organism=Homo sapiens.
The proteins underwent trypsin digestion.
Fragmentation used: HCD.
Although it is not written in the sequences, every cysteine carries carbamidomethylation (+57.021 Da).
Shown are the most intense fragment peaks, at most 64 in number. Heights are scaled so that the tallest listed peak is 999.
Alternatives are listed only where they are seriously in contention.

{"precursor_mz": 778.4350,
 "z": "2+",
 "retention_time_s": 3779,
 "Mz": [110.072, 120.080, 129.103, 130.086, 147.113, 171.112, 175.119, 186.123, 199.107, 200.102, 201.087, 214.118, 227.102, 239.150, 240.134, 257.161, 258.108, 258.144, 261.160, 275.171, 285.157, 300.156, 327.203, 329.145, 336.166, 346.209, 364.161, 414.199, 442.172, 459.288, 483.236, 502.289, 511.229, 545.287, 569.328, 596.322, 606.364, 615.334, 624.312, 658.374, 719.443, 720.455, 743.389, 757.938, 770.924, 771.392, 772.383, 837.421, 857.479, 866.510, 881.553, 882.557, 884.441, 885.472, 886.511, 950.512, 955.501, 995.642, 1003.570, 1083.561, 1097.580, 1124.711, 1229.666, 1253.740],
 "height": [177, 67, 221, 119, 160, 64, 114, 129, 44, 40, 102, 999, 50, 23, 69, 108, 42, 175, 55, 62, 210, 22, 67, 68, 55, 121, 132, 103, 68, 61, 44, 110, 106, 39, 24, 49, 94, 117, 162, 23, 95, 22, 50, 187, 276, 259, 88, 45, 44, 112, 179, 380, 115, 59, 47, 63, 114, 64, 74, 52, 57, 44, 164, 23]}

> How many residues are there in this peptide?
Length: 13 residues.

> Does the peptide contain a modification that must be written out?
Yes, it is modified: carbamylation on the N-terminus.

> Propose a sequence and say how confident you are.
#1 (+43.01)-GLLPEHFLFLAQK	99%

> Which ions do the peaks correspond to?
y1 (147.113), y2 (275.171), y3 (346.209), y4 (459.288), y5 (606.364), y6 (719.443), y7 (866.510), y8 (1003.570), y8 2+ (502.289), y10 (1229.666), y10 2+ (615.334), b2 (214.118), b3 (327.203), b7 (837.421), b8 (950.512), b9 (1097.580), y1-H2O (129.103), y1-NH3 (130.086), y2-H2O (257.161), y2-NH3 (258.144), a2 (186.123), int. PE-CO (199.107), int. AQ (200.102), int. PE (227.102), int. FL (261.160), int. PEH (364.161), int. PEHF (511.229), int. HFLF (545.287), int. PEHFL (624.312), Imm-H (110.072), Imm-F (120.080)

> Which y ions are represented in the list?
y1, y2, y3, y4, y5, y6, y7, y8 and y10.